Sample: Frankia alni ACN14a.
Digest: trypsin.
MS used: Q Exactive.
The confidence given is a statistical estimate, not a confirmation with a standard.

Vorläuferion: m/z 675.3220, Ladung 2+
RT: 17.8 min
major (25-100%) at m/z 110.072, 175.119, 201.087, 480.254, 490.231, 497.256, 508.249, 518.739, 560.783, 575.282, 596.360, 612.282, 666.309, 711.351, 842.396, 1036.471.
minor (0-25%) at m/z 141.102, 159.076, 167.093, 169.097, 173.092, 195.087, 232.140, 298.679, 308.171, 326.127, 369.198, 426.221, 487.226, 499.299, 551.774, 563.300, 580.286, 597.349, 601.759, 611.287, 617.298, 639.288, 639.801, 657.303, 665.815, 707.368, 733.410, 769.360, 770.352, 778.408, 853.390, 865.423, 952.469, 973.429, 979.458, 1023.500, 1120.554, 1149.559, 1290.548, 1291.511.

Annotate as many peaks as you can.
175.12 y1
232.14 y2
369.20 y3
426.22 y4
497.26 y5
612.28 y6
711.35 y7
842.40 y8
979.46 y9
490.23 y9²⁺
1036.47 y10
518.74 y10²⁺
1149.56 y11
575.28 y11²⁺
639.80 y12²⁺
201.09 b2
508.25 b5
639.29 b6
853.39 b8
173.09 a2
480.25 a5
666.31 precursor-H2O²⁺
167.09 int GH-CO
195.09 int GH
308.17 int LGH
326.13 int GHM
110.07 Imm-H

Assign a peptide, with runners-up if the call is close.
AELGHMVDAGHGR (0.99)